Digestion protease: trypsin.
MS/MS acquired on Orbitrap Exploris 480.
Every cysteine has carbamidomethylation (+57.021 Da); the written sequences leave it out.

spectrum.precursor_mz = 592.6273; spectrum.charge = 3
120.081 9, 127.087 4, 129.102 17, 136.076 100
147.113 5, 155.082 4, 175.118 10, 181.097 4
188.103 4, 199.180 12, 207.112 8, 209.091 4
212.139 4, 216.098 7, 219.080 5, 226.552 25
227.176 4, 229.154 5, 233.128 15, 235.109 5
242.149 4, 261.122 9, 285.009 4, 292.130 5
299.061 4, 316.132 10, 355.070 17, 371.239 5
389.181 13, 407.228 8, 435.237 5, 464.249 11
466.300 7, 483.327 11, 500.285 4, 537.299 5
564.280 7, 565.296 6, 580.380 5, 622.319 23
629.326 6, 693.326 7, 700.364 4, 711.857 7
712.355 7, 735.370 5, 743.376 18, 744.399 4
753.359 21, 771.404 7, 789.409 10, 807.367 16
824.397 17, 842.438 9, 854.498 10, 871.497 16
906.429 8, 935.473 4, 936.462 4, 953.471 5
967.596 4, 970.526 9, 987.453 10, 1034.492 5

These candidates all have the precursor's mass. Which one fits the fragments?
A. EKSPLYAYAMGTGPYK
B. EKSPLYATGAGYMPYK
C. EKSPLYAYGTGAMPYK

Choice A, EKSPLYAYAMGTGPYK. Counting the matched b and y ions gives 9 for A, 4 for B and 5 for C.

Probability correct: 99%
What each peak is: {"129.102": "y1-H2O", "136.076": "Imm-Y", "147.113": "y1", "216.098": "int(GTG)", "407.228": "y3", "464.249": "y4", "537.299": "b5-H2O", "565.296": "y5", "622.319": "y6", "700.364": "b6-H2O", "753.359": "y7", "771.404": "b7-H2O", "789.409": "b7", "807.367": "y8-NH3", "824.397": "y8", "987.453": "y9"}